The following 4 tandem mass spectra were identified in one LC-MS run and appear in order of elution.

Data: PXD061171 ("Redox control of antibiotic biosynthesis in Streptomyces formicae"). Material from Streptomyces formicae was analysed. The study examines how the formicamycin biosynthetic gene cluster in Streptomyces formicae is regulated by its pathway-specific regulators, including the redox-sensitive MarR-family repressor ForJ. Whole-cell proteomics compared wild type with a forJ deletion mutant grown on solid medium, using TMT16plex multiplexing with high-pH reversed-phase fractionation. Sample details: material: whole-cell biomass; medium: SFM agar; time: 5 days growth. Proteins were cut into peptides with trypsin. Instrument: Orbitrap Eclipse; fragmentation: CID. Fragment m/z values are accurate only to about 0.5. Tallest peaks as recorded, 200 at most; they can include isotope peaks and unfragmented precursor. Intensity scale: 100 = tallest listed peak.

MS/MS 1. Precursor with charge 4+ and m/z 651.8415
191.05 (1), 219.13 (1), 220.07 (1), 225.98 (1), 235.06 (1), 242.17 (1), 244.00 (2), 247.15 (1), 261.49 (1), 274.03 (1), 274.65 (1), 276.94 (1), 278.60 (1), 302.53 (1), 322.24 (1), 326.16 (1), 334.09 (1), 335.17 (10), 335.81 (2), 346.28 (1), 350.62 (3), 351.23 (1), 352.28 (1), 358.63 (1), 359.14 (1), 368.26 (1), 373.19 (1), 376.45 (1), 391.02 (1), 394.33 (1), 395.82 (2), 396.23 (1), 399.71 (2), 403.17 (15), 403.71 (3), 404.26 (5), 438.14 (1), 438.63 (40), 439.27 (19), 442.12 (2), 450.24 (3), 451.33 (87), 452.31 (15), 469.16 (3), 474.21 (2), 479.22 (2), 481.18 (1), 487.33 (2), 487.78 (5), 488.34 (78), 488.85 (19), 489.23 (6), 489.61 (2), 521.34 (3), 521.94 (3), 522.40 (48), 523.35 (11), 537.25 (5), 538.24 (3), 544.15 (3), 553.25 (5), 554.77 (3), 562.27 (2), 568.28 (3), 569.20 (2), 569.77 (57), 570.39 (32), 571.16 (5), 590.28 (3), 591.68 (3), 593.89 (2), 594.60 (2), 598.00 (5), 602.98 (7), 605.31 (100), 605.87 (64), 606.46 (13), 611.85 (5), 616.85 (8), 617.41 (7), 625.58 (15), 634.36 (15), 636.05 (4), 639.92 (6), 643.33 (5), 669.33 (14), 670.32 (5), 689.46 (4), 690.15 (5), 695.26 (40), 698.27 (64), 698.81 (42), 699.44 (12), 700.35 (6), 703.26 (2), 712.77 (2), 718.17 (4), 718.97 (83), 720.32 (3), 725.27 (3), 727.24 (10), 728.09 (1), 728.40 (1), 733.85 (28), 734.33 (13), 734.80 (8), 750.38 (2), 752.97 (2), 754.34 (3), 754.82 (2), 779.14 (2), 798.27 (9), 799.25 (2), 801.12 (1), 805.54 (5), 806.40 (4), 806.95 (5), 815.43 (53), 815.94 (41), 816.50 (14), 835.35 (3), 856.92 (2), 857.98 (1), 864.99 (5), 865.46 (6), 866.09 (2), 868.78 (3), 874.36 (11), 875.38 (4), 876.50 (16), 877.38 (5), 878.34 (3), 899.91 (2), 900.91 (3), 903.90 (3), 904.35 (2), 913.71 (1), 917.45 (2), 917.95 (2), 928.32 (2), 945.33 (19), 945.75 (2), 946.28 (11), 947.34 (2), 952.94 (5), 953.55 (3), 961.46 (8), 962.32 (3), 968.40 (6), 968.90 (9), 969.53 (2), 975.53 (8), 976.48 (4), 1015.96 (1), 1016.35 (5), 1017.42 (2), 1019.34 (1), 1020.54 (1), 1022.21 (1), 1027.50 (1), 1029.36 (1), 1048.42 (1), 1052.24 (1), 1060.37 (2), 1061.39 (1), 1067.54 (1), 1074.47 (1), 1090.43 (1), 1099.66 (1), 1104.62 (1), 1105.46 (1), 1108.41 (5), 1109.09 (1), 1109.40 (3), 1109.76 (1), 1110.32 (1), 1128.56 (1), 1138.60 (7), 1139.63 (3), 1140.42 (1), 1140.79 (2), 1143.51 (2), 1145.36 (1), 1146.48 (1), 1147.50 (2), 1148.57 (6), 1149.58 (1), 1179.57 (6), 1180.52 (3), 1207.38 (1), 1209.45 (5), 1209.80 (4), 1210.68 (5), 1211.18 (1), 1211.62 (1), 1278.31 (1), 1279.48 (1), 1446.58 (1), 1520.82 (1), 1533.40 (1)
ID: [TMTpro]-VSAGDAAVYAPANDEAEFAK[TMTpro] (firm, 99%)
Molecular formula: C103[13C]14H180N24[15N]4O38; Calculated mass: 2603.3364 Da; Species: Streptomyces formicae; Residues whose order the peaks leave open: V1-A3, G4-D5, P11-A16
Matched peaks:
ion	m/z
y3^2+	335.17
b6^2+	403.17
y1	451.33
y1 iso1	452.31
b8^2+	488.34
y2	522.40
y2 iso1	523.35
b3	562.27
b9^2+	569.77
b10^2+	605.31
y3	669.33
y3 iso1	670.32
y10^2+	698.27
y11^2+	733.85
b5	734.33
y4	798.27
y4 iso1	799.25
b6	805.54
y12^2+	815.43
y13^2+	864.99
b7	876.50
b7 iso1	877.38
b17^2+	968.90
b8	975.53
b8 iso1	976.48
b9	1138.60
b9 iso1	1139.63

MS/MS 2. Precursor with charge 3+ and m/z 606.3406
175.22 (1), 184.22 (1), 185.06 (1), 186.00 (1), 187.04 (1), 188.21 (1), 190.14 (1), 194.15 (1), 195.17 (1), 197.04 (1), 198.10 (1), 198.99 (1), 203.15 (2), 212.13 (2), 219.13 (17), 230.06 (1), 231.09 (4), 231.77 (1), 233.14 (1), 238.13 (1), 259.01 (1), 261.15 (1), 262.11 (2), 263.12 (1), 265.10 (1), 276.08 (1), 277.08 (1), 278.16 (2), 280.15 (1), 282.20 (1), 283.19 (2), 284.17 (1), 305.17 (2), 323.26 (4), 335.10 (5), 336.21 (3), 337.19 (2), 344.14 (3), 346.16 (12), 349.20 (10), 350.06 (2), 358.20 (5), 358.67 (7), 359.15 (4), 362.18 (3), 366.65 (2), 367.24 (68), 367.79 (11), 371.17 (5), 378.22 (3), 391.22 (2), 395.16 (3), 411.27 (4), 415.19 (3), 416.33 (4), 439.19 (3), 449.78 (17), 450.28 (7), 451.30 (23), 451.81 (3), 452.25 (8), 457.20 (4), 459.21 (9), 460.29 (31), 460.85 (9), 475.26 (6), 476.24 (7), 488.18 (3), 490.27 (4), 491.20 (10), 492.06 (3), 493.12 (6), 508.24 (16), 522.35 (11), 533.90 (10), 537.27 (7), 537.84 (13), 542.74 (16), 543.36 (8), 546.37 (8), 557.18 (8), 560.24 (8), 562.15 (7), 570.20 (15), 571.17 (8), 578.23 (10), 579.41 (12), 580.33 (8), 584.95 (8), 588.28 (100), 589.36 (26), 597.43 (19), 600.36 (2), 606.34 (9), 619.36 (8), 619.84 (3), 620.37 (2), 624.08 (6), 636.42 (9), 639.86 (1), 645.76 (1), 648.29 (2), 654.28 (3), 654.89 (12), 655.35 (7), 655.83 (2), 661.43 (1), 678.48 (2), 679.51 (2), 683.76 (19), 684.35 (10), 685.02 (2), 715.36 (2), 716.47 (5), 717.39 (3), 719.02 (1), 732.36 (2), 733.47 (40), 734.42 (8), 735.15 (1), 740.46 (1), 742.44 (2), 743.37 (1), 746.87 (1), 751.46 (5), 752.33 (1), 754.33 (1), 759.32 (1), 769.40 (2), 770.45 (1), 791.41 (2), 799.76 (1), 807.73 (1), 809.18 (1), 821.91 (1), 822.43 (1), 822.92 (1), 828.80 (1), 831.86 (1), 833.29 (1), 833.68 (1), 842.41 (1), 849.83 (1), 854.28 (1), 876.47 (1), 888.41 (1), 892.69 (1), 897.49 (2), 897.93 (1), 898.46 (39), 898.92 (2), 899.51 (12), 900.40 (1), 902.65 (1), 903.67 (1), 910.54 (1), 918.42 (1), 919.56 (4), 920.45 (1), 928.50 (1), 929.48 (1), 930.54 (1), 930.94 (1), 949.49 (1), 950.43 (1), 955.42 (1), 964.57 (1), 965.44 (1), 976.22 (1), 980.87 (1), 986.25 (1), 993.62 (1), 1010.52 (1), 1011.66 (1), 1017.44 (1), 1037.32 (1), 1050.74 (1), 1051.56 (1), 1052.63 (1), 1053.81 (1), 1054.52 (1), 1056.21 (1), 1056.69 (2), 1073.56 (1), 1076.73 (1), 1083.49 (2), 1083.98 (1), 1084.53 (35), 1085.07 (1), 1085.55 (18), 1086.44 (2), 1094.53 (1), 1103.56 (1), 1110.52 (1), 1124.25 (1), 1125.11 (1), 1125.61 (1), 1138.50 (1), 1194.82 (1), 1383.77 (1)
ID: [TMTpro]-FLWM[Oxidation]WPNAK[TMTpro] (firm, 99%)
Molecular formula: C76[13C]14H131N15[15N]4O18S; Calculated mass: 1815.9991 Da; Residues whose order the peaks leave open: F1-W3
Matched peaks:
ion	m/z
y4^2+	367.24
b4^2+	449.78
y1	451.30
y5^2+	460.29
y2	522.35
y6^2+ or b5-H2O^2+	533.90
a2	537.27
b5^2+	542.74
y3-NH3	619.36
y3	636.42
b8^2+	684.35
y4	733.47
y4 iso1	734.42
b3	751.46
b3 iso1	752.33
b4	898.46
y5	919.56
y5 iso1	920.45
b5	1084.53

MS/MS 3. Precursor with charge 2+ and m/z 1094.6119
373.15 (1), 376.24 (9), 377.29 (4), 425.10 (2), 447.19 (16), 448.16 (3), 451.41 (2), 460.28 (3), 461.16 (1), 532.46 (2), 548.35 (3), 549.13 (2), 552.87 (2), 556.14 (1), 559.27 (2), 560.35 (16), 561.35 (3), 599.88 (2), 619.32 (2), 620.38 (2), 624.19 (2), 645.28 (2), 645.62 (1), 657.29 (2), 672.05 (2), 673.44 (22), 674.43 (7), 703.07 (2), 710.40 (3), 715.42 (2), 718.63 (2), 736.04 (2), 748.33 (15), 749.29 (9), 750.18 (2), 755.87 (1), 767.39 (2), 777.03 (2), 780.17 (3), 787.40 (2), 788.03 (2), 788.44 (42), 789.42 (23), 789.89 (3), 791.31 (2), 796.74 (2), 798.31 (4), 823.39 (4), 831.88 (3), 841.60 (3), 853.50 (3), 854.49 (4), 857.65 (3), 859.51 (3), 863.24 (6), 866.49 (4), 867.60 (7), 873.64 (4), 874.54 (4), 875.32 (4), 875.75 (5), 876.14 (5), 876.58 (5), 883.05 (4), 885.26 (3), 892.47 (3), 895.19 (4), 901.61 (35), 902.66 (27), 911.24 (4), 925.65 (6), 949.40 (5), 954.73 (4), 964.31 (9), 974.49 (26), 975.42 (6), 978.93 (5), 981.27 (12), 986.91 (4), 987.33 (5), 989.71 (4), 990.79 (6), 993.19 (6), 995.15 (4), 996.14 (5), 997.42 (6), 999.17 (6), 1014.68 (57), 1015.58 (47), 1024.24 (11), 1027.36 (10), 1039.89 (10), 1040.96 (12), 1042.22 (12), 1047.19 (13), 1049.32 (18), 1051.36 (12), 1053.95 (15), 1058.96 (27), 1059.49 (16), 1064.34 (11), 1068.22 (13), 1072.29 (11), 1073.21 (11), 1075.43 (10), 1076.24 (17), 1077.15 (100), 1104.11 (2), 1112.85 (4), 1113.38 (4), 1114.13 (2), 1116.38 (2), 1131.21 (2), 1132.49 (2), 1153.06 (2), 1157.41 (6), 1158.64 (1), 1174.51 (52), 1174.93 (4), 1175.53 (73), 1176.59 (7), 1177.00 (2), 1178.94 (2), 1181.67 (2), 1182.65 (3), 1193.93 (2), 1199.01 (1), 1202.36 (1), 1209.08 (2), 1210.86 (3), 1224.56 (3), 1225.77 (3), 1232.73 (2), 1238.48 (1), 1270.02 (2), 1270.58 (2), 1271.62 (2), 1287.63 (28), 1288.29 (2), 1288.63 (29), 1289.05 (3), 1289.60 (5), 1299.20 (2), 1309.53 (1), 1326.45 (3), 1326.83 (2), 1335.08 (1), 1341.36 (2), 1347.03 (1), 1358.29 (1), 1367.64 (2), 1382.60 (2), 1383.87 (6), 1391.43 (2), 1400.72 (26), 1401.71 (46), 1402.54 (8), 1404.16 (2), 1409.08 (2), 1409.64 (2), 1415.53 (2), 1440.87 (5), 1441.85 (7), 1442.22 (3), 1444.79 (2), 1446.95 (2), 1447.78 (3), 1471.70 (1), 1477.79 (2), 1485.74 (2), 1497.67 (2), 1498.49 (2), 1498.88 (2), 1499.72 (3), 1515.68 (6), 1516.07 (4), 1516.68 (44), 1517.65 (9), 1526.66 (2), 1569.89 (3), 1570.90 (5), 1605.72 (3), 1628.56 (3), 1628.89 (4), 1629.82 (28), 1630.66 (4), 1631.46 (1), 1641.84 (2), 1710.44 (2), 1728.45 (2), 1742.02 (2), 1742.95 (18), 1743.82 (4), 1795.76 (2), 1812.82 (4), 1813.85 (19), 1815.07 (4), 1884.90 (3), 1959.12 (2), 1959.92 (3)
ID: [TMTpro]-AALLDILPLTDEATASNR (firm, 99%)
Molecular formula: C89[13C]7H163N23[15N]2O32; Calculated mass: 2187.2072 Da; Species: Streptomyces formicae; Residues whose order the peaks leave open: A1-L3, P8-L9, T10-D11, T14-R18
Matched peaks:
ion	m/z
b1 or y3	376.24
y4 or b2	447.19
y5	548.35
b3	560.35
b3 iso1	561.35
y6	619.32
b4	673.44
b4 iso1	674.43
y7	748.33
y7 iso1	749.29
b5	788.44
b5 iso1	789.42
a6	873.64
b6	901.61
y9	964.31
b7	1014.68
b7 iso1	1015.58
y10-H2O	1059.49
y11	1174.51
y12	1287.63
y13	1400.72
b11	1440.87
y14	1515.68
b12	1569.89
y15	1628.89

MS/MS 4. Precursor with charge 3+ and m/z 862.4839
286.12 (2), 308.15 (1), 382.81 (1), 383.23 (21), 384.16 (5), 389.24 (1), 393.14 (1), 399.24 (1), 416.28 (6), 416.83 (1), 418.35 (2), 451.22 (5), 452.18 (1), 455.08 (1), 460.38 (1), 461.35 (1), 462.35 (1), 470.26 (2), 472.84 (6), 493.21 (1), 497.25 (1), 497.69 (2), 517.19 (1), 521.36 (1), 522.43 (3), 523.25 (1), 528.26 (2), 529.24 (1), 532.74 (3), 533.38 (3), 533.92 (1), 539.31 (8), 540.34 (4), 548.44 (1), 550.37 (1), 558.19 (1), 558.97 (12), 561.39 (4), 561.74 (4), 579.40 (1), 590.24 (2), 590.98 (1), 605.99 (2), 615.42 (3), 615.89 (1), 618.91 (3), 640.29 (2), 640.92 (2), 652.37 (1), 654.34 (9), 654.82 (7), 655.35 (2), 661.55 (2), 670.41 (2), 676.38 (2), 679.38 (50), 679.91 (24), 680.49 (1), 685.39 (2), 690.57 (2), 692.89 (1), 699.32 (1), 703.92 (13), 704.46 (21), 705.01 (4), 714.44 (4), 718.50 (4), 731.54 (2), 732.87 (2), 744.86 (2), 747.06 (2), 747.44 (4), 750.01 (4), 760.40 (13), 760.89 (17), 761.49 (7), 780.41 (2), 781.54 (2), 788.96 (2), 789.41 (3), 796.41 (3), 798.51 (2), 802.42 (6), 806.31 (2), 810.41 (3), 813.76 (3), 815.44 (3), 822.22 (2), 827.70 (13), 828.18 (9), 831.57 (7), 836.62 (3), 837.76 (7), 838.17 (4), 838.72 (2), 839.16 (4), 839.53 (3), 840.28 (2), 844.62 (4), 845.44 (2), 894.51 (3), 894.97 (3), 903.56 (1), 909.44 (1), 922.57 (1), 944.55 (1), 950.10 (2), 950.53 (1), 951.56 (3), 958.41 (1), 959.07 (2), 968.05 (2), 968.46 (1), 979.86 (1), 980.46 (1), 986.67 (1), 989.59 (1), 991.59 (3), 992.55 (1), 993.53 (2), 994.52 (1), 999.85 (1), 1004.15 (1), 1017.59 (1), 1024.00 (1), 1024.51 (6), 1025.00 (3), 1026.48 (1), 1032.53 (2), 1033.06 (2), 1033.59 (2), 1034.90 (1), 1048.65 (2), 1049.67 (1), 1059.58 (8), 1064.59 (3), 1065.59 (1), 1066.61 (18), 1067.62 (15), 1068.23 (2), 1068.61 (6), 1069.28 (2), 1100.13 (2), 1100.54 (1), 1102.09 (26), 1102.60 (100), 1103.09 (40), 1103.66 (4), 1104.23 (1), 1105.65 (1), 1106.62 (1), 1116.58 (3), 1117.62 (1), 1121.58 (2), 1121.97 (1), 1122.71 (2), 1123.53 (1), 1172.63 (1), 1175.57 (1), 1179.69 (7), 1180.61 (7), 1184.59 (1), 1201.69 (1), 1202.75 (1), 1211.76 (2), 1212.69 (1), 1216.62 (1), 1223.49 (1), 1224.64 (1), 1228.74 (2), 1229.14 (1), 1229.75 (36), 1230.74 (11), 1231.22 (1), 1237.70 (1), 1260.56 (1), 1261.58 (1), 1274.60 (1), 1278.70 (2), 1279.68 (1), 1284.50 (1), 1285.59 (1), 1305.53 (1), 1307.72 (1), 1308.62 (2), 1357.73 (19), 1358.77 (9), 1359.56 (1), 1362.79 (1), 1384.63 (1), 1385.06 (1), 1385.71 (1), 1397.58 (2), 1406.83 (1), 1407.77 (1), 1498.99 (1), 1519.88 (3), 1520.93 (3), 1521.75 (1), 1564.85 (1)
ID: [TMTpro]-GTQLFAAAGWVLPSTELRPPLG (good, 90%)
Molecular formula: C114[13C]7H190N28[15N]2O32; Calculated mass: 2584.4338 Da; Species: Streptomyces formicae; Residues whose order the peaks leave open: G1-L4, F5-A8, G9-W10, P13-L17, P19-G22
Matched peaks:
ion	m/z
y4	383.23
y4 iso1	384.16
y5	539.31
y5 iso1	540.34
b10^2+	654.34
b11^2+	703.92
b4	704.46
b12^2+	760.89
y9-H2O	951.56
b8	1064.59
b8 iso1	1065.59
y10	1066.61
y10 iso1	1067.62
b18^2+	1102.60
y11	1179.69
y12	1278.70
y12 iso1	1279.68
b12	1519.88
b12 iso1	1520.93